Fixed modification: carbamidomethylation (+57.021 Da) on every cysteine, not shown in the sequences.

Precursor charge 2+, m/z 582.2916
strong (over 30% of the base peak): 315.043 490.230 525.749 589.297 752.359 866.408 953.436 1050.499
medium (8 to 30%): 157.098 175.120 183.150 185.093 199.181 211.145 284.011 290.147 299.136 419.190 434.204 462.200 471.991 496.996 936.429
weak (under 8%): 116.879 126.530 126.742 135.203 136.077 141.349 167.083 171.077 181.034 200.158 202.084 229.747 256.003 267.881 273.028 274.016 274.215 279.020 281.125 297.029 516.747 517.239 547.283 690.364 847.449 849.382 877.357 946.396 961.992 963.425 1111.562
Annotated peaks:
136.077: imm Y
157.098: PS-28 internal
167.083: PS-18 internal
175.120: y1
183.150: a2
185.093: PS internal
202.084: SN internal
211.145: b2
281.125: PSN-18 internal
290.147: y2
299.136: PSN internal
419.190: y3
462.200: PSNY internal
490.230: y4
516.747: y9-18^2
517.239: y9-17^2
525.749: y9^2
589.297: y5
752.359: y6
849.382: y7-17
866.408: y7
953.436: y8
1050.499: y9
Plausible peptides:
1) IPSNYVAEDR [secure]
Calculated monoisotopic mass: 1162.5619 Da
Precursor error: +5.8 ppm
Bonds covered: 9 of 9
Protein: Tyrosine-protein kinase FRK (FRK, P42685)
Protein positions: 100-109
Organism: Homo sapiens

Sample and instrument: Source organism: Homo sapiens. The technique used to fragment the peptides was HCD.